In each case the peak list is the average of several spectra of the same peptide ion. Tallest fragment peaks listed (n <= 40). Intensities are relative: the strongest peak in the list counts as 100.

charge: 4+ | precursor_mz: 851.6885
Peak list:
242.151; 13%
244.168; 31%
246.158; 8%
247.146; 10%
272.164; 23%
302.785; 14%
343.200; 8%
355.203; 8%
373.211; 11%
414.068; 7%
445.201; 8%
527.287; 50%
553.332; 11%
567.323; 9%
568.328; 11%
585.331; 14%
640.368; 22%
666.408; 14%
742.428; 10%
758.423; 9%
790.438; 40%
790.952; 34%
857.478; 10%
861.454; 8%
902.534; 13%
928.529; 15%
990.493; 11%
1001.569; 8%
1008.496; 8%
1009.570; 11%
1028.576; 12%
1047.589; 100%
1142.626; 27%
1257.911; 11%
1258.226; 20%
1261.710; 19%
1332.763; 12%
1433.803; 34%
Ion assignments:
y4 553.332
y5 +I 666.408
y7 +HV 902.534
y14(2+) 790.438
y14(3+) 527.287
b3 +AGL 242.151
b6 +ETL 585.331
b9 +FFE 1008.496
b6-18 567.323
b8-18 861.454
b9-18 990.493
y14(2+)+i 790.952
Peptide: AGLETLFFEPEGEGFSLPPDSPALHVIQHIR
Confidence in the match: low
Alternatives: n/a

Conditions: Taxon: Escherichia coli. Method used for fragmentation: HCD.